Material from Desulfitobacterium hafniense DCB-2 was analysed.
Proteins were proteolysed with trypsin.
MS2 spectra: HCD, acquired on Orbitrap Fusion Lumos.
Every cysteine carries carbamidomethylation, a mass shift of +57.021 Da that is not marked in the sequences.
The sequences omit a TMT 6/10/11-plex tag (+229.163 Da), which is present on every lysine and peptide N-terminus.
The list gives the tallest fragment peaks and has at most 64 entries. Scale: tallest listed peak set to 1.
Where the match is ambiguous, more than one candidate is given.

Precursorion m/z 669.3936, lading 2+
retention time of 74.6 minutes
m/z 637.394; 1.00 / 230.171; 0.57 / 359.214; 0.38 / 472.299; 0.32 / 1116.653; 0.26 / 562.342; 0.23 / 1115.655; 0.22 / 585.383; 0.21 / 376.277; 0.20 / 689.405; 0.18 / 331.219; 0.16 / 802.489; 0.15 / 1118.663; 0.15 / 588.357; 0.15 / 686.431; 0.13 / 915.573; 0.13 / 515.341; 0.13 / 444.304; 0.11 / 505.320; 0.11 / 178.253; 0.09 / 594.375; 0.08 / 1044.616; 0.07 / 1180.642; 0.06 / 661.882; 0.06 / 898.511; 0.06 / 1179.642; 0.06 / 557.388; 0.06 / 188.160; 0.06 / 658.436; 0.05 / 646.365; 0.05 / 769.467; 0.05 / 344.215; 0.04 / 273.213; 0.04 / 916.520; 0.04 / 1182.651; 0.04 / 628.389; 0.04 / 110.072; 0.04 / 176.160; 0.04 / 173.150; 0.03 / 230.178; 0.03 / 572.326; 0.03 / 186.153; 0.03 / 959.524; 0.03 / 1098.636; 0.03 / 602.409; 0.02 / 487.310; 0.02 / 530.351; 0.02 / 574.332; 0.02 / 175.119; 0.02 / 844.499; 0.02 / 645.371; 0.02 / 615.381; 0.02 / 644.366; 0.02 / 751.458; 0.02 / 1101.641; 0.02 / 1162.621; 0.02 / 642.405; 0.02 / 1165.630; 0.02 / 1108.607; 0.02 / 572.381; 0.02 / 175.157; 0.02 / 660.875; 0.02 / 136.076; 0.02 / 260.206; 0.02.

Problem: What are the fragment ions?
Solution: 376.277 y1, 505.320 y2, 359.214 b1, 472.299 b2, 585.383 b3, 686.431 b4, 487.310 y2-H2O, 588.357 y3-CH4SO, 689.405 y4-CH4SO, 802.489 y5-CH4SO, 915.573 y6-CH4SO, 769.467 b5-CH4SO, 898.511 b6-CH4SO, 331.219 a1, 444.304 a2, 557.388 a3, 658.436 a4, 637.394 precursor-CH4SO++, 660.875 precursor-NH3++, 230.171 whole tag

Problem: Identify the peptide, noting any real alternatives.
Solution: {"ELLTM[Oxidation]EK": 0.99}

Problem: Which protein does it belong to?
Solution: DNA polymerase III subunit alpha (Dhaf_2410, B8FTK4), residues 938 to 944.

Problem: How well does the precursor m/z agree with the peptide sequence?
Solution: We calculate m/z 669.3912, so the error is +3.6 ppm.

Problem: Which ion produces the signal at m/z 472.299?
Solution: Assignment for m/z 472.299: b2, i.e. the first 2 residues (EL), charge 1+.